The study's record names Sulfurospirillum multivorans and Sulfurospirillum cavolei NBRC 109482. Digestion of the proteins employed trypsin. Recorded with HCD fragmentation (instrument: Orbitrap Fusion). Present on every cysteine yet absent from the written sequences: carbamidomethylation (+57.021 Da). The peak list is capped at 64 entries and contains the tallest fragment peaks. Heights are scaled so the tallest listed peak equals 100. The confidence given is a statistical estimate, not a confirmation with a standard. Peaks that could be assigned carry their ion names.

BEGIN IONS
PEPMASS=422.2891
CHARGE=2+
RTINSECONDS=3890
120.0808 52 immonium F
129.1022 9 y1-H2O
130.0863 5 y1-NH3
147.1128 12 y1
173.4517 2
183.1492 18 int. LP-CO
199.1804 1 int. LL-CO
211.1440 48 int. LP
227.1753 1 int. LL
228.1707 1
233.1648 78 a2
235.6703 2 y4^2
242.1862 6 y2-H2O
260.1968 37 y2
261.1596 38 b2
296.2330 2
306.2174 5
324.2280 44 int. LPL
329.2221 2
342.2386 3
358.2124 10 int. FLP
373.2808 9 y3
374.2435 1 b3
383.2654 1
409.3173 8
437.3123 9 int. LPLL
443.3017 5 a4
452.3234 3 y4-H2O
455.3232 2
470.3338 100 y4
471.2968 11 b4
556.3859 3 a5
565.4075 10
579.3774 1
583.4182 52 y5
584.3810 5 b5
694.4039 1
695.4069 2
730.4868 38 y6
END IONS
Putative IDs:
* IFLPLLK: confident, 99%
Mods: none; Calculated mass: 842.5630 Da; Precursor mass error: +0.8 ppm; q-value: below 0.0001; Neutral mass: 842.564 Da; Stretches of unproven order: none